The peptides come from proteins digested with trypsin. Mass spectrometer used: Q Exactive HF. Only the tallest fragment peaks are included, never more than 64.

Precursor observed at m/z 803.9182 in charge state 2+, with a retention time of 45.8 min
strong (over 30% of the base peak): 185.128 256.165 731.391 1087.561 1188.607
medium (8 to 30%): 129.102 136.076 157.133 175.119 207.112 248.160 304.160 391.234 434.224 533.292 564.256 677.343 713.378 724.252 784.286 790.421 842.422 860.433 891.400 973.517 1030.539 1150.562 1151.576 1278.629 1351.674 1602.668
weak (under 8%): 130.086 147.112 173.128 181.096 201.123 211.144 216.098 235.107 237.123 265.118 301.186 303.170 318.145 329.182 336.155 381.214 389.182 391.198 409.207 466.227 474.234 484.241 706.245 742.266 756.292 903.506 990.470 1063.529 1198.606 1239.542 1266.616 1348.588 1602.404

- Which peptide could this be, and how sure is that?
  {"LAAYTGGIEPTVGETK": "99%"}

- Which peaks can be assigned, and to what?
  731.391 → y_7
1087.561 → y_11
1188.607 → y_12
185.128 → b_2
256.165 → b_3
860.433 → y_8
434.224 → y_4
136.076 → immonium Y
1030.539 → y_10
842.422 → y_8-H2O
129.102 → y_1-H2O
157.133 → a_2
1351.674 → y_13
207.112 → internal AY-CO
533.292 → y_5
713.378 → y_7-H2O
248.160 → y_2
484.241 → internal PTVGE
173.128 → internal TV-CO
265.118 → internal YT
147.112 → y_1
235.107 → internal AY
336.155 → internal AYT
318.145 → internal AYT-H2O
130.086 → y_1-NH3
216.098 → internal TGG
329.182 → internal TGGI
201.123 → internal TV
237.123 → internal YT-CO

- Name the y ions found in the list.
  y1, y2, y4, y5, y7, y8, y10, y11, y12 and y13.

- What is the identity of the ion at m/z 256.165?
  The ion observed at m/z 256.165 is b_3. It represents the first 3 residues (LAA), charge 1+.